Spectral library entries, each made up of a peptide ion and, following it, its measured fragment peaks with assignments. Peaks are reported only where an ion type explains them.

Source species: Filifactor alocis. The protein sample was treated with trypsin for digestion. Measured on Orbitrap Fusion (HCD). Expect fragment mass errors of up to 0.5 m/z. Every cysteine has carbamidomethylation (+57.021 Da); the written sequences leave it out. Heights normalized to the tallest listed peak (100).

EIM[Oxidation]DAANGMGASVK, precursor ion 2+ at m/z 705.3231
147.13 : 13.28 "y(1)";
215.19 : 44.14 "a(2)";
243.11 : 12.07 "b(2)";
246.18 : 9.67 "y(2)";
333.13 : 31.30 "y(3)";
372.14 : 66.65 "b(3)-H2O";
373.10 : 8.38 "b(3)-H2O isotope";
390.09 : 9.99 "b(3)";
404.29 : 10.19 "y(4)";
461.26 : 25.37 "y(5)";
487.10 : 100.00 "b(4)-H2O";
488.14 : 12.61 "b(4)-H2O isotope";
558.18 : 34.42 "b(5)-H2O";
576.26 : 8.43 "b(5)";
584.73 : 10.02 "y(12)++";
619.20 : 7.51 "a(6)";
649.32 : 48.10 "y(7)";
746.38 : 8.47 "y(8)-NH3";
763.29 : 81.74 "y(8)";
764.28 : 34.38 "y(8) isotope";
800.25 : 10.37 "b(8)-H2O";
817.34 : 9.80 "y(9)-NH3";
834.28 : 85.40 "y(9)";
835.38 : 50.29 "y(9) isotope";
905.39 : 33.40 "y(10)";
906.34 : 21.58 "y(10) isotope";
1020.37 : 51.46 "y(11)";
1021.37 : 32.40 "y(11) isotope";
1167.36 : 32.06 "y(12)";
1168.26 : 13.06 "y(12) isotope"
Estimated confidence: confident, 99%

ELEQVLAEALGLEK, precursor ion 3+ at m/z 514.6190
147.11 : 13.54 "y(1)";
215.17 : 11.34 "a(2)";
225.17 : 16.32 "b(2)-H2O";
243.12 : 13.67 "b(2)";
276.13 : 20.30 "y(2)";
354.08 : 15.12 "b(3)-H2O";
371.19 : 16.02 "y(3)-H2O or y(7)-H2O++";
389.18 : 13.16 "y(3)";
446.22 : 76.81 "y(4)";
447.20 : 10.74 "y(4) isotope";
482.17 : 28.59 "b(4)-H2O";
500.24 : 21.52 "b(4)";
559.35 : 49.27 "y(5)";
581.27 : 36.62 "b(5)-H2O";
599.31 : 42.16 "b(5)";
600.32 : 13.93 "b(5) isotope";
630.40 : 64.75 "y(6)";
631.33 : 15.41 "y(6) isotope";
741.36 : 15.56 "y(7)-H2O";
759.37 : 63.82 "y(7)";
760.40 : 18.24 "y(7) isotope";
830.42 : 100.00 "y(8)";
831.41 : 30.98 "y(8) isotope";
943.49 : 12.07 "y(9)"
Estimated confidence: confident, 99%

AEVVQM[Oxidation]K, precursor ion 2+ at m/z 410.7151
173.00 : 100.00 "a(2)";
201.03 : 81.30 "b(2)";
276.12 : 10.23 "y(2)-H2O";
294.12 : 23.35 "y(2)";
300.01 : 11.16 "b(3)";
404.09 : 19.07 "y(3)-H2O";
405.09 : 32.08 "y(3)-NH3";
422.09 : 20.34 "y(3)";
521.30 : 26.51 "y(4)";
522.32 : 12.16 "y(4) isotope";
620.33 : 31.01 "y(5)";
621.34 : 16.21 "y(5) isotope"
Estimated confidence: confident, 99%